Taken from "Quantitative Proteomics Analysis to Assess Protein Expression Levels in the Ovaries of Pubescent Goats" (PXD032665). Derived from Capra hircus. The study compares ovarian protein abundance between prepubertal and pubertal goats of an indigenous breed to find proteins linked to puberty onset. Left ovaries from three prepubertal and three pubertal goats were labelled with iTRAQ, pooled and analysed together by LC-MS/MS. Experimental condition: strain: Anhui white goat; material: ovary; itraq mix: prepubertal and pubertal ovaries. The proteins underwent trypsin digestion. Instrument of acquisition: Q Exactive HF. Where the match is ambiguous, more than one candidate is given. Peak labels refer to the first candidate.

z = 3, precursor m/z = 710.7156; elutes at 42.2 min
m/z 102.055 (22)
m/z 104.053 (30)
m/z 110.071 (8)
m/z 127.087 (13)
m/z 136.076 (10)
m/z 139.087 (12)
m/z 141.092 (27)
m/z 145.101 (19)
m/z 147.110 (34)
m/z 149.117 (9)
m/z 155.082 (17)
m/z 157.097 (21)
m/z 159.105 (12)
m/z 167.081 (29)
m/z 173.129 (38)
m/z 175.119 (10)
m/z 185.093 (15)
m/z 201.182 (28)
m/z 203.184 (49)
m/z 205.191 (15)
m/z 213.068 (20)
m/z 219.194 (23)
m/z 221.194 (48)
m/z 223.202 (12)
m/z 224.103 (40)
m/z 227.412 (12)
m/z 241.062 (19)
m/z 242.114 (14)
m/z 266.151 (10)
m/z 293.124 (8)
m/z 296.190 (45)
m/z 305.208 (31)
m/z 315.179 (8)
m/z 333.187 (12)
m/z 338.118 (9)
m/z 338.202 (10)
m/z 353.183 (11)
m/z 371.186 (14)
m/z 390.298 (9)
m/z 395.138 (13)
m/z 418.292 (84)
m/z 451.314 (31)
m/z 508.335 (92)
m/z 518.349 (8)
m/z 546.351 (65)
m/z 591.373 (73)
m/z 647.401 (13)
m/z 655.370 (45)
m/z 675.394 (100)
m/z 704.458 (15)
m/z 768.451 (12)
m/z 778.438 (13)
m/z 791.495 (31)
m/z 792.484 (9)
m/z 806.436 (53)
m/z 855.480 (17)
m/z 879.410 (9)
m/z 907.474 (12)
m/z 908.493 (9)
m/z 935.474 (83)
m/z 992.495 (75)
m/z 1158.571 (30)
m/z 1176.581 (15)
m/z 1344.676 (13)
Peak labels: {"y1 +K[iTRAQ8plex]": 451.314, "y2 +G": 508.335, "y3 +M[Oxidation]": 655.370, "y4 +I": 768.451, "y5 +S": 855.480, "b1 +[iTRAQ8plex]-L": 418.292, "b2 +Q": 546.351, "b3 +E": 675.394, "b4 +M": 806.436, "b5 +E": 935.474, "b6 +G": 992.495, "b8 +PS": 1176.581, "y3-64": 591.373, "y4-64": 704.458, "b8-18": 1158.571, "b10-18": 1344.676, "a1": 390.298, "a3": 647.401, "a4": 778.438, "a5": 907.474, "internal-GP-28": 127.087, "internal-GP": 155.082, "internal-PSVS": 371.186, "imm E": 102.055, "imm M": 104.053, "cleaved tag": 305.208}
Suggested sequence: [iTRAQ8plex]-LQEMEGPSVSIM[Oxidation]GK[iTRAQ8plex] 0.99
Elemental formula: C77[13C]14H156N22[15N]2O29S2 | Monoisotopic mass: 2129.1322 Da | Precursor mass error: -3.4 ppm | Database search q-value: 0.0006